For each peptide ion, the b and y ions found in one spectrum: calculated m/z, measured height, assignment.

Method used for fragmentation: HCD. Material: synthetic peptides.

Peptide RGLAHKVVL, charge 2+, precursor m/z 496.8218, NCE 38
132.102	3	y_1
231.170	8	y_2
268.159	8	b_5(2+)
332.206	100	b_6(2+)
381.740	95	b_7(2+)
398.251	23	b_4
431.275	12	b_8(2+)
535.310	50	b_5
663.405	22	b_6
762.473	7	b_7

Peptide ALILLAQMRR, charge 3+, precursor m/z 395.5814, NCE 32
175.119	40	y_1
185.128	32	b_2
295.663	4	y_4(2+)
298.213	6	b_3
331.182	17	y_5(2+)
331.220	3	y_2
387.724	49	y_6(2+)
444.266	96	y_7(2+)
462.261	3	y_3
500.808	100	y_8(2+)
557.350	6	y_9(2+)
590.319	5	y_4
661.356	15	y_5
774.440	10	y_6
887.524	3	y_7

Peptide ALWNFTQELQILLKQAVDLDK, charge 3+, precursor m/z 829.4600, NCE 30
147.113	42	y_1
185.128	36	b_2
371.208	16	b_3
375.224	34	y_3
490.251	35	y_4
589.319	14	y_5
632.319	15	b_5
660.356	17	y_6
748.956	12	y_13(2+)
788.415	12	y_7
877.507	36	y_15(2+)
916.510	32	y_8
928.030	100	y_16(2+)
1001.565	66	y_17(2+)
1029.594	43	y_9
1058.586	75	y_18(2+)
1142.678	36	y_10
1151.626	28	y_19(2+)
1255.762	14	y_11

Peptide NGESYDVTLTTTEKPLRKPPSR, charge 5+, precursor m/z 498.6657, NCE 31
172.072	8	b_2
175.119	7	y_1
301.114	17	b_3
388.146	11	b_4
436.930	9	y_11(3+)
456.257	5	y_4
470.612	20	y_12(3+)
475.798	17	y_8(2+)
504.295	71	y_13(3+)
539.846	20	y_9(2+)
541.990	45	y_14(3+)
575.672	49	y_15(3+)
604.367	15	y_10(2+)
608.695	7	y_16(3+)
647.037	5	y_17(3+)
654.891	39	y_11(2+)
666.237	31	b_6
705.415	64	y_12(2+)
755.939	100	y_13(2+)
812.481	13	y_14(2+)
863.005	10	y_15(2+)

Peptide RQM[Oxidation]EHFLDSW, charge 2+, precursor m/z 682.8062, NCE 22
205.097	10	y_1
285.167	2	b_2
292.129	19	y_2
349.656	7	b_5(2+)
407.156	7	y_3
423.190	22	b_6(2+)
432.202	1	b_3
479.732	35	b_7(2+)
520.240	9	y_4
537.245	100	b_8(2+)
561.245	7	b_4
580.761	93	b_9(2+)
667.309	11	y_5
698.304	26	b_5
804.367	5	y_6
845.372	22	b_6
958.456	16	b_7
1073.483	12	b_8
1080.446	2	y_8
1160.515	2	b_9

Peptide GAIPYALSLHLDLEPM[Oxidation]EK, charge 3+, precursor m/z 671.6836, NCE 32
129.066	6	b_2
147.113	9	y_1
242.150	25	b_3
276.155	11	y_2
339.203	1	b_4
520.244	97	y_4
564.274	24	y_9(2+)
573.303	2	b_6
620.816	7	y_10(2+)
649.286	11	y_5
664.332	20	y_11(2+)
686.387	1	b_7
720.874	26	y_12(2+)
756.392	90	y_13(2+)
762.370	18	y_6
837.924	61	y_14(2+)
877.397	34	y_7
886.450	100	y_15(2+)
942.992	1	y_16(2+)
990.481	30	y_8
1127.540	24	y_9
1240.624	7	y_10
1327.656	12	y_11
1440.740	3	y_12
1511.777	3	y_13

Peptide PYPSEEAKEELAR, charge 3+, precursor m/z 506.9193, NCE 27
175.119	2	y_1
246.156	1	y_2
261.123	17	b_2
309.166	1	y_5(2+)
358.176	1	b_3
359.240	1	y_3
373.214	1	y_6(2+)
408.732	3	y_7(2+)
451.716	1	b_8(2+)
473.254	1	y_8(2+)
488.283	1	y_4
516.238	1	b_9(2+)
537.775	2	y_9(2+)
574.251	1	b_5
580.759	1	b_10(2+)
581.291	6	y_10(2+)
617.325	4	y_5
629.817	100	y_11(2+)
703.293	1	b_6
711.349	8	y_12(2+)
745.420	1	y_6
774.330	1	b_7
816.457	1	y_7
945.500	1	y_8
1074.543	1	y_9
1161.575	1	y_10

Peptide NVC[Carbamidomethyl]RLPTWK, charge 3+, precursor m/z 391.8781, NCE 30
147.113	67	y_1
214.119	12	b_2
265.629	8	b_4(2+)
266.150	11	y_4(2+)
333.192	45	y_2
374.149	2	b_3
400.742	15	y_6(2+)
434.240	24	y_3
480.758	100	y_7(2+)
530.292	18	y_8(2+)
531.293	59	y_4
644.377	3	y_5
960.508	2	y_7

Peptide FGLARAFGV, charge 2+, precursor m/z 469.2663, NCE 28
118.086	9	y_1
175.108	17	y_2
205.097	27	b_2
273.163	2	b_5(2+)
308.682	1	b_6(2+)
318.181	5	b_3
322.176	3	y_3
367.221	6	y_7(2+)
389.218	1	b_4
393.213	1	y_4
395.732	1	y_8(2+)
410.727	1	b_8(2+)
545.319	5	b_5
549.314	12	y_5
616.357	14	b_6
620.352	62	y_6
733.436	46	y_7
763.425	20	b_7
790.457	100	y_8
820.446	18	b_8